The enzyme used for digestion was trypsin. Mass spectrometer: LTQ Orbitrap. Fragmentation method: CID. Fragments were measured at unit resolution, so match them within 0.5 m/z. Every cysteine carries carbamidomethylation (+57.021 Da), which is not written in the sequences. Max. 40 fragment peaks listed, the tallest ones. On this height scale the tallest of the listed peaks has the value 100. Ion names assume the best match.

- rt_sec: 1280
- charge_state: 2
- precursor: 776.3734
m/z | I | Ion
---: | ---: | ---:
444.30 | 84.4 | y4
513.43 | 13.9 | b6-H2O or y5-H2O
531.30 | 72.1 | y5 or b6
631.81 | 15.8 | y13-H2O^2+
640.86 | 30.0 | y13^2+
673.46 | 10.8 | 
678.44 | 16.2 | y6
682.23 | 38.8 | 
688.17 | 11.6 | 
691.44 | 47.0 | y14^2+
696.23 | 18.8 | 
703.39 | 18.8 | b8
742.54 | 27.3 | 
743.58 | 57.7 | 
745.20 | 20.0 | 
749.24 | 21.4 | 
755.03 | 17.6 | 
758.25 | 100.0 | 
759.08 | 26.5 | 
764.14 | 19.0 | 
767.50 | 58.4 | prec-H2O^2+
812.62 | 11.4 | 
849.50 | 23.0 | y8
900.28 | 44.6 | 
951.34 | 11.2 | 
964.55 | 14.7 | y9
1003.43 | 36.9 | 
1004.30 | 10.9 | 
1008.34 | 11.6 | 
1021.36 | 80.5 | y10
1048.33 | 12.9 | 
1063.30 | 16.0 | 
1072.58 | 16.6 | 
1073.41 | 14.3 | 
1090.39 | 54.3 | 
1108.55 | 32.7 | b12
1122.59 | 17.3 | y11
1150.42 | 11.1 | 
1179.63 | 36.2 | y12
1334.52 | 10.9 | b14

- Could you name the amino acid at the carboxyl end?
  K, that is, lysine.

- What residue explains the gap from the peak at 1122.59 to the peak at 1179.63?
  Taking the difference yields 57.04, in agreement with glycine (G), residue mass 57.02.

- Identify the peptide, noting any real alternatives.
  GITTGTGDGNFSPEAK (secure)

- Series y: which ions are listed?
  y4, y6, y8, y9, y10, y11, y12, y13 and y14.

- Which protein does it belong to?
  Endo-1,4-beta-xylanase A (xynA1_5, A0A136WIH8, Anaerotignum neopropionicum), residues 1329 to 1344.

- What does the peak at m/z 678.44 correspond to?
  The ion at m/z 678.44 is y6, corresponding to the last 6 residues (FSPEAK), charge 1+.

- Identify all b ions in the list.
  b8, b12 and b14.